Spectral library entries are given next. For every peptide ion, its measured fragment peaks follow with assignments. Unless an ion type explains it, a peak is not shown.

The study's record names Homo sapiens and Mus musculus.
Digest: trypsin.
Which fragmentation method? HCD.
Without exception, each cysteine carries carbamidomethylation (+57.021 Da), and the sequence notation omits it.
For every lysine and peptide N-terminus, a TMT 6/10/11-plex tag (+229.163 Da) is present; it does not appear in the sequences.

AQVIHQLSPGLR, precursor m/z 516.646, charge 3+
528.334:100 "b3"
641.418:79 "b4"
642.400:59 "y6"
429.266:59 "b2"
110.071:56 "Imm-H"
770.451:47 "y7"
442.277:27 "y4"
389.742:25 "b5++"
500.339:23 "a3"
230.170:23 "tag ion"
453.771:22 "b6++"
907.510:20 "y8"
175.119:20 "y1"
425.251:17 "y4-NH3"
753.428:12 "y7-NH3"
266.124:10 "internal-HQ"
778.477:9 "b5"
613.423:9 "a4"
301.207:9 "b1"
510.970:7 "prec-NH3+++"
376.725:5 "y7-H2O++"
158.092:5 "y1-NH3"
445.259:5 "b6-NH3++"
752.438:5 "y7-H2O"
512.283:5 "y5-NH3"
510.313:4 "b7++"
401.271:4 "a2"
545.321:4 "b8-NH3++"
268.166:3 "internal-PGL"
221.642:3 "y4++"
750.480:3 "a5"
544.824:3 "b8-H2O++"
553.828:3 "b8++"
379.208:3 "internal-IHQ"
328.197:2 "y3-NH3"
345.225:2 "y3"
273.212:2 "a1"
155.081:2 "internal-PG"
466.239:2 "internal-HQLS"
1020.594:2 "y9"
242.113:2 "internal-SPG"
593.352:2 "b9-H2O++"
890.487:2 "y8-NH3"
271.176:2 "y2-NH3"
251.150:2 "internal-IH"
288.201:1 "y2"
223.155:1 "internal-IH-CO"
622.350:1 "b10-NH3++"
Estimated confidence: almost certain

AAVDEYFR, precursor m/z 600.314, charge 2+
230.170:100 "tag ion"
175.118:87 "y1"
586.339:65 "b4"
614.292:58 "y4"
715.381:55 "b5"
120.080:37 "Imm-F"
136.075:35 "Imm-Y"
485.249:22 "y3"
305.160:21 "y2-NH3"
301.206:17 "b1"
273.212:16 "a1"
158.092:15 "y1-NH3"
372.244:15 "b2"
471.312:15 "b3"
356.156:13 "y5-H2O++"
899.419:13 "y7"
591.309:10 "prec-H2O++"
322.187:8 "y2"
112.086:6 "Imm-R-NH3"
344.249:5 "a2"
729.321:5 "y5"
Estimated confidence: almost certain

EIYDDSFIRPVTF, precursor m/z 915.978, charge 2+
359.213:100 "b1"
230.170:76 "tag ion"
966.541:58 "y8"
865.414:47 "b5"
331.218:41 "a1"
472.297:38 "b2"
750.387:34 "b4"
1081.559:32 "y9"
952.447:26 "b6"
684.854:25 "b9++"
1099.515:23 "b7"
444.302:18 "a2"
169.133:17 "internal-PV-CO"
267.134:17 "y2"
1359.659:16 "y11"
1472.743:16 "y12"
197.128:15 "internal-PV"
120.080:15 "Imm-F"
635.361:14 "b3"
602.328:13 "y5-NH3"
463.255:13 "y4"
298.176:11 "internal-PVT"
504.294:10 "internal-SFIR"
1212.598:10 "b8"
1071.519:9 "a7"
1196.595:9 "y10"
906.974:8 "prec-H2O++"
1351.672:6 "b9-NH3"
833.438:5 "b12++"
732.438:5 "y6"
879.511:4 "y7"
607.365:4 "a3"
782.916:4 "b11++"
112.087:4 "Imm-R-NH3"
166.086:4 "y1"
235.108:3 "internal-SF"
201.123:3 "internal-VT"
445.245:3 "y4-H2O"
332.124:3 "internal-DSF-H2O"
350.135:3 "internal-DSF"
948.526:3 "y8-H2O"
348.191:3 "y3-H2O"
Estimated confidence: almost certain

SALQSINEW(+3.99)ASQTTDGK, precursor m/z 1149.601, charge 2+
433.296:100 "y2"
230.169:67 "tag ion"
388.238:48 "b2"
629.380:44 "b4"
501.322:44 "b3"
716.411:39 "b5"
965.507:22 "y7"
317.201:22 "b1"
750.418:21 "y5"
1036.546:19 "y8"
649.369:18 "y4"
548.322:18 "y3"
360.243:17 "a2"
1072.577:16 "b8"
829.495:16 "b6"
943.536:16 "b7"
473.328:15 "a3"
376.275:14 "y1"
1262.649:13 "b9"
1469.705:13 "y11"
1226.617:11 "y9"
601.384:11 "a4"
698.399:11 "b5-H2O"
811.487:9 "b6-H2O"
1333.693:9 "b10"
1209.594:9 "y9-NH3"
1140.591:9 "prec-H2O++"
878.470:8 "y6"
1669.823:8 "y13"
289.207:7 "a1"
801.498:6 "a6"
1582.797:6 "y12"
1865.911:5 "b15"
861.442:5 "y6-NH3"
1337.640:3 "y10-H2O"
244.091:3 "internal-NE"
732.405:3 "y5-H2O"
216.095:2 "internal-QS"
Estimated confidence: highly likely